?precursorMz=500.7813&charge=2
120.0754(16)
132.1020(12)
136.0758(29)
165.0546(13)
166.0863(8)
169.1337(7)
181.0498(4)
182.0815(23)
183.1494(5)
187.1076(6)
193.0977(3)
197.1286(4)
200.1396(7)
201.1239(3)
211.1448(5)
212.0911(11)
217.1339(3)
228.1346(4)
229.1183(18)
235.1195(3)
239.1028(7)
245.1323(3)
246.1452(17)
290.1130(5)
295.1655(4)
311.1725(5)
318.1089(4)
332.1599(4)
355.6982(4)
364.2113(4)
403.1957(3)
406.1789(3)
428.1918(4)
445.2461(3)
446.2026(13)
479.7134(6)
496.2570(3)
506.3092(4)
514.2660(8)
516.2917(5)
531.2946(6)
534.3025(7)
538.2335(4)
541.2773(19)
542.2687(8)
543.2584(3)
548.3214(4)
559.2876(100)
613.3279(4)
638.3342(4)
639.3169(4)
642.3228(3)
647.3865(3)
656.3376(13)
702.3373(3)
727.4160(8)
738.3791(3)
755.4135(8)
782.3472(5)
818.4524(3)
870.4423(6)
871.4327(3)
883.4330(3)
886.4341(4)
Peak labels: b5 = 559.29 | b5-18 = 541.28 | y2-17 = 229.12 | y2 = 246.15 | int(PFSN) = 446.20 | b6 = 656.34 | y1 = 132.10 | a7 = 727.42 | b7 = 755.41 | int(PV-28) = 169.13 | a5 = 531.29 | y8-17 = 870.44 | int(NPV) = 311.17 | b2 = 211.14 | a2 = 183.15 | int(PV) = 197.13 | int(PFS) = 332.16 | y2-18 = 228.13 | b6-17 = 639.32 | b6-18 = 638.33 | b4 = 445.25 | int(PFSNPV) = 642.32 | b7-17 = 738.38 | int(PFSNP) = 543.26
Potential peptides:
1. LPFSNPVNL, probability 0.99
Calculated monoisotopic mass: 999.5389 Da; Precursor error: +9.1 ppm; Share of listed intensity explained: 53%; Backbone bonds with an ion: 6 of 8; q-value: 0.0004; Neutral mass: 999.548 Da; Order not fixed by the main ion series: L1-P2, F3-S4

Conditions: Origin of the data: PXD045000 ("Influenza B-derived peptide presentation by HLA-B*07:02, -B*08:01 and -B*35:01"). Sample source (organism): Homo sapiens. Sample details: strain: C1R.B*35:01; material: B-lymphoblastoid cells; genotype: transfected with HLA-B*35:01; treatment: uninfected; extract: HLA class I peptides immunopurified with W6/32 antibody; fraction: pool 6. Enzyme field: none; sample not digested. Instrument of acquisition: Q Exactive.